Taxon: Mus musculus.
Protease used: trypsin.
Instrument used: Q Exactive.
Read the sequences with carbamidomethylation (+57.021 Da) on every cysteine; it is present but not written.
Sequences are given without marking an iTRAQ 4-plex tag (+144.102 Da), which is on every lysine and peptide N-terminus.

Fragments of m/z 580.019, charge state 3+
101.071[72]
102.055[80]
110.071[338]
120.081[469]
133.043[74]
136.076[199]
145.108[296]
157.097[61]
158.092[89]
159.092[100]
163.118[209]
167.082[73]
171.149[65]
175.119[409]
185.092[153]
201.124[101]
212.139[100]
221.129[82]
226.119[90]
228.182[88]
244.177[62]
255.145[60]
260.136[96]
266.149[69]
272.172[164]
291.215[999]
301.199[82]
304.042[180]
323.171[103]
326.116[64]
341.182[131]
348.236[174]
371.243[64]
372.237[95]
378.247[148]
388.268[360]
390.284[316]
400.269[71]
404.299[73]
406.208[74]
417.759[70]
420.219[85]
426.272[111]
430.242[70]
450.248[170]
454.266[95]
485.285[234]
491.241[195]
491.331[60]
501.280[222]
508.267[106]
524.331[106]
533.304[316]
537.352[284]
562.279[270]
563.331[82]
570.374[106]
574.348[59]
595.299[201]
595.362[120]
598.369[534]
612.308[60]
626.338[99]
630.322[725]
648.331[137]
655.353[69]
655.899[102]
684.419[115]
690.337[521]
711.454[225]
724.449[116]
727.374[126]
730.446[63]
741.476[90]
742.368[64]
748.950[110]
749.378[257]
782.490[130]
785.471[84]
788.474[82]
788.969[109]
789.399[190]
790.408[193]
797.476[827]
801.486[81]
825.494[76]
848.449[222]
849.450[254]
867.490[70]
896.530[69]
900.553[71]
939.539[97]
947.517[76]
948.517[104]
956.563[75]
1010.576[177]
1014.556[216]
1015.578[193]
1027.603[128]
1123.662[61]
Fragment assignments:
ion	m/z
y1	175.119
y2	272.172
y6	741.476
y6++	371.243
y8	956.563
y9	1027.603
y12++	655.899
y14++	748.950
b4	485.285
b5	598.369
b6	711.454
b7	782.490
b8	896.530
y1-NH3	158.092
y2-NH3	255.145
y4-NH3	524.331
y6-NH3	724.449
y7-NH3	825.494
y8-NH3	939.539
y9-NH3	1010.576
y10-NH3	1123.662
a2	301.199
a3	400.269
a5	570.374
p-NH3+++	574.348
tag ion	145.108
Match: PSVGLIANTSLIRPR (secure)
Chemical formula: C74[13C]3H136N23[15N]O21
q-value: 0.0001
Order not shown by the fragments: S2-V3, S10-R13